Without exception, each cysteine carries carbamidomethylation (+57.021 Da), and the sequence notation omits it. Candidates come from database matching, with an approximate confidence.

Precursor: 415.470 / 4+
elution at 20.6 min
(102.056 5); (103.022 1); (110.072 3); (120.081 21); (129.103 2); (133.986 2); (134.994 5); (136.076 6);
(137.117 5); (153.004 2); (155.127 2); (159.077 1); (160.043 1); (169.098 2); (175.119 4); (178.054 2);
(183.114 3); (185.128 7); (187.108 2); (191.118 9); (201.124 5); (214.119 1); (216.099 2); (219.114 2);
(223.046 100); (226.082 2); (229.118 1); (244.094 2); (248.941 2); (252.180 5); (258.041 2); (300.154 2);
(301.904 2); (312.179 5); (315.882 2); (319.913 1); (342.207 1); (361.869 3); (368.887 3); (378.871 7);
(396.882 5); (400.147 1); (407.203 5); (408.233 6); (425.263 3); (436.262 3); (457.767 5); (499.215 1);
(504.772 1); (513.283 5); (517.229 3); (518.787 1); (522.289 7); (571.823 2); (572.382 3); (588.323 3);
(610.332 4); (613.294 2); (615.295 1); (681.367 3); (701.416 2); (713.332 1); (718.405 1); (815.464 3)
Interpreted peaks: [(185.128, "y1 +R(+10)"), (300.154, "y2 +D"), (436.262, "y3 +K(+8)"), (701.416, "y5 +EK(+8)"), (815.464, "y6 +N"), (408.233, "y6++"), (457.767, "y7++ +V"), (522.289, "y8++ +E"), (571.823, "y9++ +V"), (214.119, "b3 +VGG"), (517.229, "b6 +TSD"), (342.207, "y5-H2O++"), (513.283, "y8-H2O++"), (499.215, "b6-H2O"), (129.103, "a2"), (102.056, "Imm-E")]
Matches:
- VGGTSDVEVNEK(+8)K(+8)DR(+10)	99%
PTMs: a heavy SILAC label on K12, a heavy SILAC label on K13 and a heavy SILAC label on R15 | Monoisotopic mass: 1657.8481 Da | Intensity explained: 18% | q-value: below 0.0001 | From protein: 60 kDa heat shock protein, mitochondrial (HSPD1, P10809) | Residues: 406-420 | Measured neutral mass: 1657.851 Da

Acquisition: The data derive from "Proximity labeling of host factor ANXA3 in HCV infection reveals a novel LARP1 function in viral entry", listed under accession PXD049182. Recorded for this sample: organism: Homo sapiens; hepatitis C virus; strain: Huh7.5; material: cell lysate streptavidin pull-down; extract: biotinylated proteins, streptavidin enrichment, in-gel trypsin digest. Digestion was done with trypsin. Mass spectrometer: Q Exactive. Fragmentation method: HCD.